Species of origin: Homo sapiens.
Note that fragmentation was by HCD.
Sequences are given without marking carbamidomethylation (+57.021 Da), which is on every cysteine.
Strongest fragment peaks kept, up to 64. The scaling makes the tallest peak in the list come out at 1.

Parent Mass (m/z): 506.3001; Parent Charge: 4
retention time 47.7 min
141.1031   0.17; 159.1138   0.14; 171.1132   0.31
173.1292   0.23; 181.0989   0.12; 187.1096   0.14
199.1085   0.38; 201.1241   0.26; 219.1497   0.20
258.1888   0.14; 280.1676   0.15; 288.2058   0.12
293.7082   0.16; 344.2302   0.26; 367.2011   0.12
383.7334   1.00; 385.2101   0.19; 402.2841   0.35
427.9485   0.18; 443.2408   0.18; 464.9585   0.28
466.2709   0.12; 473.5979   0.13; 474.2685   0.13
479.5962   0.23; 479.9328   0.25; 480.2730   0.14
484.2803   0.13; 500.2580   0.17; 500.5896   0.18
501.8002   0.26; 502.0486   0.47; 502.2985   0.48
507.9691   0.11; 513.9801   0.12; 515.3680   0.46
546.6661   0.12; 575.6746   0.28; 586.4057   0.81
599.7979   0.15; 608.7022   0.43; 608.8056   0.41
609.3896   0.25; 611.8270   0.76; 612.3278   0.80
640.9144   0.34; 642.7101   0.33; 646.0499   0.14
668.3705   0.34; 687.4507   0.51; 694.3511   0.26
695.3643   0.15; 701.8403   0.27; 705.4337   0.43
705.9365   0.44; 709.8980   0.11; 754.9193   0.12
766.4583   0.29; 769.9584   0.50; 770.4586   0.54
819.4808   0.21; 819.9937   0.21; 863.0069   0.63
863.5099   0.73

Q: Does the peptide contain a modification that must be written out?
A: No, none to report.

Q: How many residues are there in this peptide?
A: The peptide is 18 residues long.

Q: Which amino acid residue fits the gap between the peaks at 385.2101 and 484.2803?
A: The peaks are 99.0702 apart, matching valine (V) with residue mass 99.0684.

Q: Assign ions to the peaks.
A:
  402.2841 y3 +VRK
  515.3680 y4 +L
  258.1888 y4++
  586.4057 y5 +A
  293.7082 y5++
  687.4507 y6 +T
  344.2302 y6++
  640.9144 y11++
  705.4337 y12++ +E
  769.9584 y13++ +E
  546.6661 y14+++ +V
  863.0069 y15++ +S
  575.6746 y15+++
  608.7022 y16+++ +V
  199.1085 b2 +PT
  385.2101 b4 +VS
  484.2803 b5 +V
  611.8270 b11++
  668.3705 b12++ +I
  181.0989 b2-H2O
  280.1676 b3-H2O
  367.2011 b4-H2O
  466.2709 b5-H2O
  171.1132 a2
  501.8002 p-H2O++++
  502.0486 p-NH3++++
  159.1138 internal VS-CO
  173.1292 internal TV-CO
  187.1096 internal VS
  201.1241 internal TV
  502.2985 p-NH3++++ isotope
  612.3278 b11++ isotope
  705.9365 y12++ isotope
  770.4586 y13++ isotope
  863.5099 y15++ isotope

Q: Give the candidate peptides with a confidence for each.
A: PTVSVEEVRPQITALVRK
Chance of being right: 99%
Also possible: none